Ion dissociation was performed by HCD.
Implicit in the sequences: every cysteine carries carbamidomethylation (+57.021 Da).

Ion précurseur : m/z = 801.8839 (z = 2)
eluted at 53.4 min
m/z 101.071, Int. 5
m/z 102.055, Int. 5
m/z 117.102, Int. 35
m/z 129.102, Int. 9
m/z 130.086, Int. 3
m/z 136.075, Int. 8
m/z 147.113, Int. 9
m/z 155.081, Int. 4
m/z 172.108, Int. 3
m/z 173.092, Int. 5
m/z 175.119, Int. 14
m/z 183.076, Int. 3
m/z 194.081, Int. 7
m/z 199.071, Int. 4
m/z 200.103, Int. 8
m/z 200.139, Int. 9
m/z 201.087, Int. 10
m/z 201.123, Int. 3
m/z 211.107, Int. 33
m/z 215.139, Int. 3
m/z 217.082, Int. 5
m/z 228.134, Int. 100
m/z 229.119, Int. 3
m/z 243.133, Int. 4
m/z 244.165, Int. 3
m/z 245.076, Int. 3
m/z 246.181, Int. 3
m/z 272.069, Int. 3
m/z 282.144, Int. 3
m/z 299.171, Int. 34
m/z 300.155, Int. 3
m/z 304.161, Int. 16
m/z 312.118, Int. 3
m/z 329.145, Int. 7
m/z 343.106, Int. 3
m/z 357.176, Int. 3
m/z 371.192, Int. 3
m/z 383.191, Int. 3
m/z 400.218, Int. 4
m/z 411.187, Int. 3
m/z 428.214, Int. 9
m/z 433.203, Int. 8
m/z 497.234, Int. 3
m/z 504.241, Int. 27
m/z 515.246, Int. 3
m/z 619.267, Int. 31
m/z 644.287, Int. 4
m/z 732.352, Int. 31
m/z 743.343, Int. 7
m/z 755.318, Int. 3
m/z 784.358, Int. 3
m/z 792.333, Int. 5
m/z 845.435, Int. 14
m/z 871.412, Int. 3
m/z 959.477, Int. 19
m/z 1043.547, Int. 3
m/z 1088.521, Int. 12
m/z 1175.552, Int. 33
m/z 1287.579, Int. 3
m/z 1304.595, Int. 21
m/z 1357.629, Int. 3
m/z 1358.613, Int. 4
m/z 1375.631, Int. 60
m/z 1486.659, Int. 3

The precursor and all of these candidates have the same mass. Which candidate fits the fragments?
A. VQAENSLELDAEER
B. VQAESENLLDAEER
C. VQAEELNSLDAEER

B = VQAESENLLDAEER. Matches among the b and y ions: 13 for A, 18 for B and 13 for C.

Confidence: 99%
Matched peaks: immonium Q = 101.071, immonium E = 102.055, QA-CO internal = 172.108, AE-CO internal = 173.092, y1 = 175.119, AE-H2O internal = 183.076, ES-H2O internal = 199.071, QA internal = 200.103, a2 = 200.139, AE internal = 201.087, LD-CO internal = 201.123, b2-NH3 = 211.107, ES internal = 217.082, b2 = 228.134, LD internal = 229.119, b3-NH3 = 282.144, b3 = 299.171, LDA internal = 300.155, y2 = 304.161, QAE internal = 329.145, ENL internal = 357.176, a4 = 400.218, b4-NH3 = 411.187, b4 = 428.214, y3 = 433.203, b5-H2O = 497.234, y4 = 504.241, b5 = 515.246, y5 = 619.267, b6 = 644.287, y6 = 732.352, y13-H2O++ = 743.343, y7 = 845.435, b8 = 871.412, y8 = 959.477, y9 = 1088.521, y10 = 1175.552, y11-NH3 = 1287.579, y11 = 1304.595, y12-H2O = 1357.629, y12-NH3 = 1358.613, y12 = 1375.631, y13-NH3 = 1486.659